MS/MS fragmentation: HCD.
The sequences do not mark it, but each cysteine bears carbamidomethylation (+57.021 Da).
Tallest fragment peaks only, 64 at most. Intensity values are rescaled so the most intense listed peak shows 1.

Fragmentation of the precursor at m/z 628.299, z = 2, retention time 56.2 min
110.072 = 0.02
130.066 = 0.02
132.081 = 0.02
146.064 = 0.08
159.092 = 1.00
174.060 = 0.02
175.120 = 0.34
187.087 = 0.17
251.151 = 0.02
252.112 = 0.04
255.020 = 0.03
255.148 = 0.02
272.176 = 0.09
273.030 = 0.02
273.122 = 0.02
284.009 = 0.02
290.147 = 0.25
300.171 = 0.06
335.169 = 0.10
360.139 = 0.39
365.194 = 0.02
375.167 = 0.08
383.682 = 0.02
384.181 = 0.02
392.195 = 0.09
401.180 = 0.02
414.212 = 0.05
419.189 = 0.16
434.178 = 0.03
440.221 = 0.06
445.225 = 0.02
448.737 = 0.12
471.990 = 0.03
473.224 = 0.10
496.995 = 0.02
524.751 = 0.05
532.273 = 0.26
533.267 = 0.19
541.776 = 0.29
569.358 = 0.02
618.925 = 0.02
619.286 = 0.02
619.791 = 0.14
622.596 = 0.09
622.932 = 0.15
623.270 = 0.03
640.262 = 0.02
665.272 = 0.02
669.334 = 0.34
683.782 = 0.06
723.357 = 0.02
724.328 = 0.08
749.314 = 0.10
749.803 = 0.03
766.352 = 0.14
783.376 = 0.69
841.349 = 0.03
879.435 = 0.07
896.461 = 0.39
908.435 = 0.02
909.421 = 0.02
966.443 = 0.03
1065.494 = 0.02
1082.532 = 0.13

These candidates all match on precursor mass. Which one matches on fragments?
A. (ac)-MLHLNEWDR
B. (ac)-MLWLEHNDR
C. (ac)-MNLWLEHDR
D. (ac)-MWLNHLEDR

D, (ac)-MWLNHLEDR. Matched b and y ions per candidate: 6 for A, 9 for B, 9 for C and 17 for D.

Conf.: almost certain
Fragment ions: 110.072 is imm. H, 146.064 is a1+, 159.092 is imm. W, 174.060 is b1+, 175.120 is y1+, 251.151 is HL internal, 252.112 is NH internal, 272.176 is WL-CO internal, 273.122 is y2-NH3+, 290.147 is y2+, 300.171 is WL internal, 335.169 is y5++, 360.139 is b2+, 365.194 is LNH internal, 383.682 is y6-NH3++, 392.195 is y6++, 401.180 is y3-H2O+, 414.212 is WLN internal, 419.189 is y3+, 440.221 is y7-NH3++, 445.225 is a3+, 448.737 is y7++, 473.224 is b3+, 532.273 is y4+, 533.267 is y8-NH3++, 541.776 is y8++, 619.286 is p-H2O++, 619.791 is p-NH3++, 669.334 is y5+, 724.328 is b5+, 766.352 is y6-NH3+, 783.376 is y6+, 879.435 is y7-NH3+, 896.461 is y7+, 966.443 is b7+, 1082.532 is y8+